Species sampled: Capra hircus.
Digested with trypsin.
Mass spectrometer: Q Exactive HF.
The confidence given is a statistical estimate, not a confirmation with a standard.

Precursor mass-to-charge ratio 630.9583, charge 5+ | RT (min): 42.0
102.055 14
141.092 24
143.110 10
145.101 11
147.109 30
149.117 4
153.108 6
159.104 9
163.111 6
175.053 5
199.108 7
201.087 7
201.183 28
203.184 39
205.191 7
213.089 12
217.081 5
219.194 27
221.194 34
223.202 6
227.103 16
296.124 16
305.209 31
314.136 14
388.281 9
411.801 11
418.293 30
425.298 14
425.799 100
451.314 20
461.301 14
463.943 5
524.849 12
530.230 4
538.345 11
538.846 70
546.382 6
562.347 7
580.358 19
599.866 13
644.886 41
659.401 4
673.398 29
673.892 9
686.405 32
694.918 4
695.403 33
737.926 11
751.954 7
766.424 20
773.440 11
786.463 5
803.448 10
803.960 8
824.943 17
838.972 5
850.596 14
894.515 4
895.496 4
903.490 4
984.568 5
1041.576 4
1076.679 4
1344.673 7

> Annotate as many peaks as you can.
immonium E (102.055); int CA (175.053); int PE-CO (199.108); int AE (201.087); int DT (217.081); int PE (227.103); int PDT-H2O (296.124); whole tag (305.209); int PDT (314.136); b1 (418.293); b2++ (425.799); y1 (451.314); b4++ (538.846); y2-H2O (562.347); y2 (580.358); y5++ (599.866); b6++ (644.886); int K[iTRAQ8plex]PE (659.401); y6++ (673.398); b7-H2O++ (686.405); b7++ (695.403); y7++ (737.926); b8++ (751.954); y4 (766.424); y8++ (773.440); b9++ (803.448); y9++ (824.943); b10++ (838.972); b2 (850.596); b11++ (903.490); b4 (1076.679)

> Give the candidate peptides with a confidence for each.
[iTRAQ8plex]-LK[iTRAQ8plex]PEPDTLCAEFK[iTRAQ8plex]ADEK[iTRAQ8plex]
How sure: 99%

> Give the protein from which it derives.
Albumin (B3VHM9), residues 115 to 131 (other genes whose proteins hold it: 2).

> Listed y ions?
y1, y2, y4, y5, y6, y7, y8 and y9.

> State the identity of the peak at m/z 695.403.
Ion: b7++. m/z: 695.403. Corresponds to the first 7 residues (LKPEPDT), charge 2+.

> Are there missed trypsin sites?
It contains 1, located after K13.